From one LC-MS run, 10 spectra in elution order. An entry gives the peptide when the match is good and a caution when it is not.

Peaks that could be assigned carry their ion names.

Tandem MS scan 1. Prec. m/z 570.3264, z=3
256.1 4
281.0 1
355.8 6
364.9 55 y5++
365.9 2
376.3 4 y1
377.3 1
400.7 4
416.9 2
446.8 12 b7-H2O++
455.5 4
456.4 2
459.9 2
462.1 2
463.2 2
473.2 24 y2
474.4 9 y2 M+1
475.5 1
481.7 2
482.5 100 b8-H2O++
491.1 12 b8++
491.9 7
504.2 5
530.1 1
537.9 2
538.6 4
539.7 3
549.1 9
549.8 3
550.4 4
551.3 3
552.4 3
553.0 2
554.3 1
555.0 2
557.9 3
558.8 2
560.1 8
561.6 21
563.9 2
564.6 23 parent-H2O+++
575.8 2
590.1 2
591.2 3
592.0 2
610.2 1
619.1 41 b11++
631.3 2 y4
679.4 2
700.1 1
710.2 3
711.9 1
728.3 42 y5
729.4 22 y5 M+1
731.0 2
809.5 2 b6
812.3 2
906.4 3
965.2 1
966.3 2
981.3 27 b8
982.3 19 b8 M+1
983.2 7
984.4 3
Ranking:
- [+229.1629]-NPPEAATAPASPK[+229.1629]	0.99
Chemical formula: C70[13C]8H127N17[15N]2O23; Theoretical neutral mass: 1707.9561 Da; Error: +0.7 ppm

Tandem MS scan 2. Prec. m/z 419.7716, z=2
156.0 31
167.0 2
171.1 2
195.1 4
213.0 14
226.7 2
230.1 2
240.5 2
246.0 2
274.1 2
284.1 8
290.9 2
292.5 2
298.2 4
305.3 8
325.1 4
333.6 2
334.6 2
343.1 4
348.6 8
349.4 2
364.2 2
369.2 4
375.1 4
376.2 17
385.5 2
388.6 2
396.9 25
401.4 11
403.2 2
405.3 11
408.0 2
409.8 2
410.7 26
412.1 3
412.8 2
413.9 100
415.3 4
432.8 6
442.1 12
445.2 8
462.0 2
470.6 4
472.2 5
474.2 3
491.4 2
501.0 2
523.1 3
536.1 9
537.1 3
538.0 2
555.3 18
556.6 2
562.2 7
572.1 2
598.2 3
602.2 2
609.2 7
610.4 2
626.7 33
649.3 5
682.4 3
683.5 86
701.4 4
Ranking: unidentified

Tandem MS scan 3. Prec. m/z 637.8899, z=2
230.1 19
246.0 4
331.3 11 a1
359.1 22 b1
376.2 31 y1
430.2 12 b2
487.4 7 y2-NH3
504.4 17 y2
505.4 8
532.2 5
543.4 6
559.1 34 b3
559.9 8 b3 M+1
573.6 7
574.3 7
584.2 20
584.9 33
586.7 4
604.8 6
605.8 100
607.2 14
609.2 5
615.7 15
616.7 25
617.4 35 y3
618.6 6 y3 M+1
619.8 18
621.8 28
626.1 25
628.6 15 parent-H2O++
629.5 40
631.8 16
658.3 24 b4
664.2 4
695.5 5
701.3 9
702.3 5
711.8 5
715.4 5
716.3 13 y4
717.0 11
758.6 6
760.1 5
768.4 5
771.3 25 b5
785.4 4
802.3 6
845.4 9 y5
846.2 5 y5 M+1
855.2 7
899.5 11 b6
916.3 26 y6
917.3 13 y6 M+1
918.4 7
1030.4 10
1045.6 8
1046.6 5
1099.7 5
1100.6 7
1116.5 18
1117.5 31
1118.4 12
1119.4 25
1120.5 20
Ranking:
- [+229.1629]-EAEVLQK[+229.1629]	0.90
Chemical formula: C51[13C]8H101N11[15N]2O17; Theoretical neutral mass: 1273.7647 Da; Error: +0.4 ppm

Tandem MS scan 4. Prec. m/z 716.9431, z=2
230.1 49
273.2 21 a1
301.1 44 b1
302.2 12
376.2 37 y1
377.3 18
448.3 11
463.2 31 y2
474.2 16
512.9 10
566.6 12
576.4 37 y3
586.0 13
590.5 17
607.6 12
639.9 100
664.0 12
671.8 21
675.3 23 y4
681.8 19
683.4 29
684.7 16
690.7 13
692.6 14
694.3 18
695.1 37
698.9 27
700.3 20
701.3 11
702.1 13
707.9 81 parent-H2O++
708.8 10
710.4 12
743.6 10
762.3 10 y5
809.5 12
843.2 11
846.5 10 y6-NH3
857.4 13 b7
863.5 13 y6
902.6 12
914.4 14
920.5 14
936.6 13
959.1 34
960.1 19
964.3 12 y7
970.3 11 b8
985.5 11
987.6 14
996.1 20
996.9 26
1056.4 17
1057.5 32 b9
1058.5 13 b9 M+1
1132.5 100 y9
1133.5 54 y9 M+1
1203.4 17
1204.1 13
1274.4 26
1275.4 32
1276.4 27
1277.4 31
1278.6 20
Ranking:
- [+229.1629]-APATTSVLSK[+229.1629]	0.99
Chemical formula: C58[13C]8H115N13[15N]2O19; Theoretical neutral mass: 1431.8703 Da; Error: +1.0 ppm

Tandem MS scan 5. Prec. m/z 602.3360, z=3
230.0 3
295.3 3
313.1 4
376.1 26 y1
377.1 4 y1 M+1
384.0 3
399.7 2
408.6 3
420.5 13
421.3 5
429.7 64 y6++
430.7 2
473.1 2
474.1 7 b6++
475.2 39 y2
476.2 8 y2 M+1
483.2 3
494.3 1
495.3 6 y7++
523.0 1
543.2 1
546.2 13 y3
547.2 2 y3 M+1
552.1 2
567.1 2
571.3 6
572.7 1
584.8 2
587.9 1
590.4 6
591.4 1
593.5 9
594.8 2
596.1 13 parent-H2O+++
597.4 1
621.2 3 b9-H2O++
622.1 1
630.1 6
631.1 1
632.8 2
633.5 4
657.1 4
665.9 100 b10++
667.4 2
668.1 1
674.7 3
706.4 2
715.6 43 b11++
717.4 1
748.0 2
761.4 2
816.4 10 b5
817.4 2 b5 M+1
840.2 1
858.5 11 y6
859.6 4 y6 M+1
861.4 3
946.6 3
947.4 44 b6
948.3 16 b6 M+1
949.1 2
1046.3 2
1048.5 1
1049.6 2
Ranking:
- [+229.1629]-QEESLMPSQAVK[+229.1629]	0.98
Chemical formula: C72[13C]8H135N17[15N]2O25S; Theoretical neutral mass: 1803.9806 Da; Error: +3.1 ppm

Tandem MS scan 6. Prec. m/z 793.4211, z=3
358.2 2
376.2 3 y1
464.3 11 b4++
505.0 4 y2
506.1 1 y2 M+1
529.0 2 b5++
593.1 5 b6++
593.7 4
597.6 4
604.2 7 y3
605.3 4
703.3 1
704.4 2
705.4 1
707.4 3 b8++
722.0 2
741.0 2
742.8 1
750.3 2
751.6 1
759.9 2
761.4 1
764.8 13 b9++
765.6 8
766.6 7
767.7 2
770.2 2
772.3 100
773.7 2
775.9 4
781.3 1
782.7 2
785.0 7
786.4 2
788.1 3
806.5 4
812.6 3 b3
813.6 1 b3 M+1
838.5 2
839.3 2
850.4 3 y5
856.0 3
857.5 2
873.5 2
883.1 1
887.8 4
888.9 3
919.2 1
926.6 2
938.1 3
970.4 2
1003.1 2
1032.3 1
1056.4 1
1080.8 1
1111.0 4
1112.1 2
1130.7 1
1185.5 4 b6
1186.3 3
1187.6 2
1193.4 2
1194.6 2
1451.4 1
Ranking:
- [+229.1629]-K[+229.1629]QPDEEPMDM[+15.9949]VVEK[+229.1629]	0.99
Chemical formula: C94[13C]12H175N20[15N]3O33S2; Theoretical neutral mass: 2377.2478 Da; Error: -2.6 ppm

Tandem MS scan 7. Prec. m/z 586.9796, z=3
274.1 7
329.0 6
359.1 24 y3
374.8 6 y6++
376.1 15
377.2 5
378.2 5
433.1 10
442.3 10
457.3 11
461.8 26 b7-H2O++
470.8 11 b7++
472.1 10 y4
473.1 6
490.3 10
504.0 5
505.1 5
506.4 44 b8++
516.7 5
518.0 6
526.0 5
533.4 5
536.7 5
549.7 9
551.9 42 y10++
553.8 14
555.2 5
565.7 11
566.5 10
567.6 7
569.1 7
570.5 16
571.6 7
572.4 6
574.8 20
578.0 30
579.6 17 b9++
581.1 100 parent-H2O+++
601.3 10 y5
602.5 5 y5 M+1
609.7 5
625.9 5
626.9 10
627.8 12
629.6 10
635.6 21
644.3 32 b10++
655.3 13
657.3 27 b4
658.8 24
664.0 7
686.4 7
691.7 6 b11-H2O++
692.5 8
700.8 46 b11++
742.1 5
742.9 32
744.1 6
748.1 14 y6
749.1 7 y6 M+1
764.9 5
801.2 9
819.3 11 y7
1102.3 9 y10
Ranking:
- [+229.1629]-SNPEPSVAFELPSR	0.90
Chemical formula: C75[13C]4H124N19[15N]O25; Theoretical neutral mass: 1757.9151 Da; Error: +1.1 ppm

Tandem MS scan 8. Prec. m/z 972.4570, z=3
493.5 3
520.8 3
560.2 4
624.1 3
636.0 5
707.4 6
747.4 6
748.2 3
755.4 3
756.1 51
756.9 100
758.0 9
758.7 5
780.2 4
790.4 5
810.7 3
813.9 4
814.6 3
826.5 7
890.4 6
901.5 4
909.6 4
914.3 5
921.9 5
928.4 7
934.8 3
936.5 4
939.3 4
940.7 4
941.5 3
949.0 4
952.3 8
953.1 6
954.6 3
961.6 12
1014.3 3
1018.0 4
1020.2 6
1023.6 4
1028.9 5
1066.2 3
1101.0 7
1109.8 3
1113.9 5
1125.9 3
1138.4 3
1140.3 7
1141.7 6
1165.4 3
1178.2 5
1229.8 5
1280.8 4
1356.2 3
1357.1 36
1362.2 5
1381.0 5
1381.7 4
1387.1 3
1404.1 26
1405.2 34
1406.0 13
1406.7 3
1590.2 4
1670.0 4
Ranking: not identified

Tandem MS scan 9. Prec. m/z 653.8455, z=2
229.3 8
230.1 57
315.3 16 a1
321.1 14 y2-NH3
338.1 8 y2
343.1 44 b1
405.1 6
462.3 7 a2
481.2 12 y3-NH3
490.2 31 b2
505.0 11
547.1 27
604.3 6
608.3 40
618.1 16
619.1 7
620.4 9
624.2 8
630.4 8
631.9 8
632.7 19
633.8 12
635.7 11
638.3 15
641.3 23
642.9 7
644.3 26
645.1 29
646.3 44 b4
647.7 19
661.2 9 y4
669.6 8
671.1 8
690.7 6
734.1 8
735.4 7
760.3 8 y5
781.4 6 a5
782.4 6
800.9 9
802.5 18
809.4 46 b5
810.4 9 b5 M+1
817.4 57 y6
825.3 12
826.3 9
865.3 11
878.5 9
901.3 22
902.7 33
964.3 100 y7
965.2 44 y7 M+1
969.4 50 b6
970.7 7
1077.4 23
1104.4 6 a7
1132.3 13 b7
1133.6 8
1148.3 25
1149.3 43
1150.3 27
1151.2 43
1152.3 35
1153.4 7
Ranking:
- [+229.1629]-LFGVYC[+57.0215]YR	0.99
Chemical formula: C59[13C]4H92N13[15N]O14S; Theoretical neutral mass: 1305.6743 Da; Error: +1.7 ppm

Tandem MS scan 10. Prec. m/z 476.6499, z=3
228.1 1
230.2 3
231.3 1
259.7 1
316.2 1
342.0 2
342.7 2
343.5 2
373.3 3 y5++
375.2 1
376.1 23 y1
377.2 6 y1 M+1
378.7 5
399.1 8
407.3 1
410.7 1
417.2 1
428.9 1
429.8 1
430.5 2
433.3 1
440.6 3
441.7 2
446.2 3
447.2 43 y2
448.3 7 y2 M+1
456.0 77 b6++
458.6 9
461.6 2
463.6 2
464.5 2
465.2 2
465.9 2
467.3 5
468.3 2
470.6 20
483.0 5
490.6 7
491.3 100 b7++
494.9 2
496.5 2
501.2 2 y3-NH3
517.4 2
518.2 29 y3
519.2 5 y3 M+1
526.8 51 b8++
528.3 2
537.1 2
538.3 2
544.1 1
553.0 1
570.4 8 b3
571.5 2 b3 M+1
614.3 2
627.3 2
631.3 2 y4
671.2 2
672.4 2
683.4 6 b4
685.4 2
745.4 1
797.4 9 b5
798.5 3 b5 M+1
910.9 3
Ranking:
- [+229.1629]-LQVINLAAK[+229.1629]	0.99
Chemical formula: C60[13C]8H120N14[15N]2O16; Theoretical neutral mass: 1426.9277 Da; Error: +0.1 ppm

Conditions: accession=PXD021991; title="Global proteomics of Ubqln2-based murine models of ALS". The study's record names Homo sapiens and Mus musculus. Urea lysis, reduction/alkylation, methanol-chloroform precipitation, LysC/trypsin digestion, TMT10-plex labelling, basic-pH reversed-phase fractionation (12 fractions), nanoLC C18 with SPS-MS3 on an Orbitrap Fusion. Experimental condition: material: hippocampus; tmt channels: Ubqln2 knockout and wild type littermates mixed; method: TMT10-plex SPS-MS3, Orbitrap Fusion; fraction: 12. The proteins had been digested by trypsin. The data were collected using CID fragmentation. Fragment m/z values are accurate only to about 0.5.